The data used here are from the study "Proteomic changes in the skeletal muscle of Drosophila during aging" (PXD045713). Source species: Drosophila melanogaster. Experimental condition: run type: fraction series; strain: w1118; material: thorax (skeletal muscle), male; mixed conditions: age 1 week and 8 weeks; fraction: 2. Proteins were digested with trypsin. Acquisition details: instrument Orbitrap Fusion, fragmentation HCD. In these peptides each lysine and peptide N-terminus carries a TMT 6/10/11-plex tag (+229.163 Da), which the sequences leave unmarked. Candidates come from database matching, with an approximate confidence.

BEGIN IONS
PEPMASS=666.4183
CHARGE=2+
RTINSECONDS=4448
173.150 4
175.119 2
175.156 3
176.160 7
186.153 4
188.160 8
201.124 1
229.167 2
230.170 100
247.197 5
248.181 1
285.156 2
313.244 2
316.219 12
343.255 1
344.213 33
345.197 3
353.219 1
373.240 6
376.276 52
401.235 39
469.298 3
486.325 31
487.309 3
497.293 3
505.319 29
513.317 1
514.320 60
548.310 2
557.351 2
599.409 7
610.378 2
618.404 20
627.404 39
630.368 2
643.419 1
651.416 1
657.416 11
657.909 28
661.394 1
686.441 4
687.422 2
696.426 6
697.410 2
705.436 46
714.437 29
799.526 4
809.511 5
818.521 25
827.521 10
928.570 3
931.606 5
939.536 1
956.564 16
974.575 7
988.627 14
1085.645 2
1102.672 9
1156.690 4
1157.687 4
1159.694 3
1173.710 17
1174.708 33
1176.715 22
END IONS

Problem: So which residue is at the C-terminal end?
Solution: That is lysine (K).

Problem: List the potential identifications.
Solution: NGLLSLEK
Confidence: almost certain

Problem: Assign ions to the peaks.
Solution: 230.170: intact tag, 514.320: b3, 376.276: y1, 705.436: y4, 401.235: b2, 627.404: b4, 344.213: b1, 486.325: a3, 505.319: y2, 714.437: b5, 657.909: precursor-NH3^2, 818.521: y5, 618.404: y3, 956.564: b7, 988.627: y7, 316.219: a1, 657.416: precursor-H2O^2, 827.521: b6, 599.409: a4, 696.426: b5-H2O, 373.240: a2, 931.606: y6, 809.511: b6-H2O, 799.526: a6, 686.441: a5, 487.309: y2-H2O, 928.570: a7, 497.293: b3-NH3, 687.422: y4-H2O, 610.378: b4-NH3, 697.410: b5-NH3, 201.124: LS internal, 939.536: b7-NH3, 353.219: y4^2

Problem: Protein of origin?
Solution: (S)-3-amino-2-methylpropionate transaminase (Gabat, Q8MYV0), residues 404 to 411.

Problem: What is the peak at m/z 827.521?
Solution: Ion b6 is the peak at m/z 827.521: the first 6 residues (NGLLSL), charge 1+.

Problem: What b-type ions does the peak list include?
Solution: b1, b2, b3, b4, b5, b6 and b7.

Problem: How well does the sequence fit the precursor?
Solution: Expected m/z 666.4186; deviation -0.4 ppm.